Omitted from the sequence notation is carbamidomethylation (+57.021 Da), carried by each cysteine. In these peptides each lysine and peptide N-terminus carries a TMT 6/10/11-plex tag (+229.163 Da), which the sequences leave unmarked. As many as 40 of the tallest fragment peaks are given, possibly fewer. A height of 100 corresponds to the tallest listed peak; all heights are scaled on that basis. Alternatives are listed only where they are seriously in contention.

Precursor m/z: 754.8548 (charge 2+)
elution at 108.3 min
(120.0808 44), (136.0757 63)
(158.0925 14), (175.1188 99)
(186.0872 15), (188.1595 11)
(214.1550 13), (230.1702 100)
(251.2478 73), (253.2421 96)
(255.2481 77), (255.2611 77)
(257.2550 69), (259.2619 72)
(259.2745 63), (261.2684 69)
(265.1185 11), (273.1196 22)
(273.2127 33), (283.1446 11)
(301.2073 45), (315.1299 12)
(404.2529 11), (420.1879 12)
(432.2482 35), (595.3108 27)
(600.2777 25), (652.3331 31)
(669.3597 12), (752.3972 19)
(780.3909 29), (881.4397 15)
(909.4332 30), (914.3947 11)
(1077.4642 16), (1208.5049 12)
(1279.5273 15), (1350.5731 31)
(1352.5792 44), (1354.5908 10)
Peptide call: AMYGQEYFDR (secure)
Chemical formula: C65[13C]4H98N15[15N]O20S | Monoisotopic mass: 1507.6969 Da | Share of listed intensity explained: 48% | Protein match: Peptidase S9 prolyl oligopeptidase catalytic domain-containing protein (MGAL_10B084950, A0A8B6EIL0) | Species: Mytilus galloprovincialis
Fragment ions: imm(F) = 120.08 | imm(Y) = 136.08 | y1-NH3 = 158.09 | y1 = 175.12 | tag ion = 230.17 | y2-NH3 = 273.12 | a1 = 273.21 | b1 = 301.21 | GQE internal = 315.13 | a2 = 404.25 | y3-NH3 = 420.19 | b2 = 432.25 | b3 = 595.31 | y4 = 600.28 | b4 = 652.33 | a5 = 752.40 | b5 = 780.39 | a6 = 881.44 | b6 = 909.43 | y7 = 914.39 | y8 = 1077.46 | y9 = 1208.50

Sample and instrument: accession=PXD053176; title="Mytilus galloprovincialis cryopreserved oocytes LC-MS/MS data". The sample was prepared from Mytilus galloprovincialis. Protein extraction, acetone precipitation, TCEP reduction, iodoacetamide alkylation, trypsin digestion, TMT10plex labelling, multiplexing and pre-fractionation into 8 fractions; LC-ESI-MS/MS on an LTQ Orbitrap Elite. Conditions of this sample: material: oocytes; multiplexed conditions: seawater control, DMSO 1.5 M, ethylene glycol 1.5 M, each cryoprotectant with flash freezing or monitored slow freezing; fraction: 3. The proteins underwent trypsin digestion. The data come from LTQ Orbitrap Elite.